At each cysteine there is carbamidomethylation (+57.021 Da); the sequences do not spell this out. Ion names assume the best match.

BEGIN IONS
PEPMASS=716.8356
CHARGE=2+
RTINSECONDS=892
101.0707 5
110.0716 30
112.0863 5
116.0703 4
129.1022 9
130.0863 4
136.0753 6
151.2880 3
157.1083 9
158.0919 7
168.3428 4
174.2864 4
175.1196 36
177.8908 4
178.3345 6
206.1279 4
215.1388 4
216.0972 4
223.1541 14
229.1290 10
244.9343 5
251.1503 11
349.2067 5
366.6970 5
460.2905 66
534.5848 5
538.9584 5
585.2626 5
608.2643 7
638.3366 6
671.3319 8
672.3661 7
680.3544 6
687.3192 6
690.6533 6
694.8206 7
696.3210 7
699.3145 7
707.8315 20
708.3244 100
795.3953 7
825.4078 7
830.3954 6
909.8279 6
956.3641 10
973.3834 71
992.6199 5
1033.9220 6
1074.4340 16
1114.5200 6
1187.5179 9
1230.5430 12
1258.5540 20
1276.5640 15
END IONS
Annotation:
175.12  y1 +R
460.29  y4 +TLA
825.41  y7 +YSD
1276.56  y10 +YCQ
608.26  b4
973.38  b7 +YSD
1074.43  b8 +T
1187.52  b9 +L
1258.55  b10 +A
157.11  y1-H2O
158.09  y1-NH3
229.13  y2-NH3
956.36  b7-NH3
585.26  b9-H2O++
707.83  parent-H2O++
708.32  parent-NH3++
215.14  int. TL
101.07  imm. Q
112.09  imm. R-NH3
136.08  imm. Y
Top candidate: RYCQYSDTLAR
Conf.: secure, 99%
Runners-up: none
Formula: C60H93N19O20S
Theoretical neutral mass: 1431.6565 Da
Share of listed intensity explained: 65%
Bond coverage: 6 of 10
Protein: Lysozyme-like protein 4 (LYZL4, Q96KX0)
Residues: 129-139
Taxon: Homo sapiens
Neutral mass: 1431.657 Da
Order not shown by the fragments: Y2-Q4, Y5-D7

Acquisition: The sample originates from Homo sapiens. Proteins were subjected to digestion with trypsin. The instrument used was Orbitrap Fusion Lumos.